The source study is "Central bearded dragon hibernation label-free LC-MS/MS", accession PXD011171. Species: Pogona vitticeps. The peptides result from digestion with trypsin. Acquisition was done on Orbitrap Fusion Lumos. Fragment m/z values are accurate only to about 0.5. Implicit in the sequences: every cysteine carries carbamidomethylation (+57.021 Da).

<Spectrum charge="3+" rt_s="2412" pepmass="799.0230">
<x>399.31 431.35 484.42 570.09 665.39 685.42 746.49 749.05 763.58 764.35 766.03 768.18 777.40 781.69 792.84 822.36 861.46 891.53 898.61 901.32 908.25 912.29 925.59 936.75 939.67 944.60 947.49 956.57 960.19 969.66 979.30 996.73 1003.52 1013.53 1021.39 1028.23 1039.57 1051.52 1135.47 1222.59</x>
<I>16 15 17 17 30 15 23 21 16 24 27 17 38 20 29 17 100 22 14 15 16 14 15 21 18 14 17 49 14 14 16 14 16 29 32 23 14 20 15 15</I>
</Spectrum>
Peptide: LKELPGCSAGCSNCPVCSAAEK
Confidence in the match: confident, 99%
Mods: only the fixed ones
Intensity explained: 45%
Bond coverage: 9 of 21
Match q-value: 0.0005
Observed mass: 2394.047 Da
Peaks accounted for: 665.39 (y6) | 764.35 (y7) | 861.46 (y8) | 431.35 (y8++) | 1021.39 (y9) | 1135.47 (y10) | 1222.59 (y11) | 908.25 (y17++) | 484.42 (b4) | 1013.53 (b10) | 768.18 (b14++) | 1003.52 (y9-H2O) | 1051.52 (b20-H2O++) | 956.57 (b9 or y18++)